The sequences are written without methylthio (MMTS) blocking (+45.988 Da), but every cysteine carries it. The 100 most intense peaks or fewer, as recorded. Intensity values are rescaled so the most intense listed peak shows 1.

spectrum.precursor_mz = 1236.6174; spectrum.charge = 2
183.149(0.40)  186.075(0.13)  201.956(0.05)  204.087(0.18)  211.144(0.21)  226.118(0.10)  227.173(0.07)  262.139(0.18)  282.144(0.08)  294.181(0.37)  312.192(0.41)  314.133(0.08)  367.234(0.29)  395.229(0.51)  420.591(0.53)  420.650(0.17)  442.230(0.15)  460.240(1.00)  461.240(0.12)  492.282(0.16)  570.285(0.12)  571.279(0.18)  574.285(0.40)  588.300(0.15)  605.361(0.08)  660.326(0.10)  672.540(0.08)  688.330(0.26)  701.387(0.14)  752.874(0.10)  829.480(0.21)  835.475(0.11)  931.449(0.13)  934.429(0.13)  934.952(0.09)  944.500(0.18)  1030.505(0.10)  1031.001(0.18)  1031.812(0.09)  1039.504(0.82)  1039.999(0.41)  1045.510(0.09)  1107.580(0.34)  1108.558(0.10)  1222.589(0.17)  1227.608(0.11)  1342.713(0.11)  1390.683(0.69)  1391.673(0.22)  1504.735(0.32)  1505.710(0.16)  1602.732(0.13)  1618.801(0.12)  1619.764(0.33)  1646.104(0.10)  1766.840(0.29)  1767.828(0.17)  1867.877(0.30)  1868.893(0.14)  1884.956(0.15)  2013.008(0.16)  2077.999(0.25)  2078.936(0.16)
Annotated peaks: 262.139 [y2 +DK], 460.240 [y4 +PT], 588.300 [y5 +Q], 701.387 [y6 +I], 829.480 [y7 +K], 944.500 [y8 +D], 1107.580 [y9 +Y], 1222.589 [y10 +D], 1390.683 [y12 +PA], 1504.735 [y13 +N], 752.874 [y13²⁺], 1619.764 [y14 +D], 1766.840 [y15 +F], 1867.877 [y16 +T], 934.429 [y16²⁺], 2077.999 [y18 +PL], 1039.504 [y18²⁺], 282.144 [b3 +[-17.0265]-QGL], 395.229 [b4 +L], 492.282 [b5 +P], 605.361 [b6 +L], 1884.956 [b17], 2013.008 [b18 +Q], 442.230 [y4-H2O], 570.285 [y5-H2O], 571.279 [y5-NH3], 1602.732 [y14-NH3], 1030.505 [y18-H2O²⁺], 1031.001 [y18-NH3²⁺], 835.475 [b8-H2O], 367.234 [a4], 1227.608 [p-H2O²⁺], 183.149 [internal-LP-CO], 211.144 [internal-LP], 226.118 [internal-QP], 227.173 [internal-LL], 294.181 [internal-PLT-H2O], 312.192 [internal-PLT], 314.133 [internal-PTD], 574.285 [internal-PLTFD], 688.330 [internal-PLTFDN], 461.240 [y4 M+1], 1039.999 [y18²⁺ M+1], 1868.893 [y16 M+1]
Proposed peptide: [-17.0265]-QGLLPLTFDNPADYDKIQPTDK
Confidence: near certain, 99%
Lower-ranked matches: none close
Modifications: cyclisation to pyroglutamate on the N-terminus; Molecular formula: C112H170N26O37; Calculated monoisotopic mass: 2471.2220 Da; Precursor mass error: -0.7 ppm; From protein: Aconitate hydratase, mitochondrial (LOC103510188, A0A3Q0IZI1); Position in protein: 708-729; Species: Diaphorina citri; Residues whose order the peaks leave open: Q1-L3, P11-A12, P19-T20, D21-K22

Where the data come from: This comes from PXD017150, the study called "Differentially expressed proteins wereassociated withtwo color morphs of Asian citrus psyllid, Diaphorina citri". Origin (species): Diaphorina citri. The digestion used trypsin. Instrument: Q Exactive.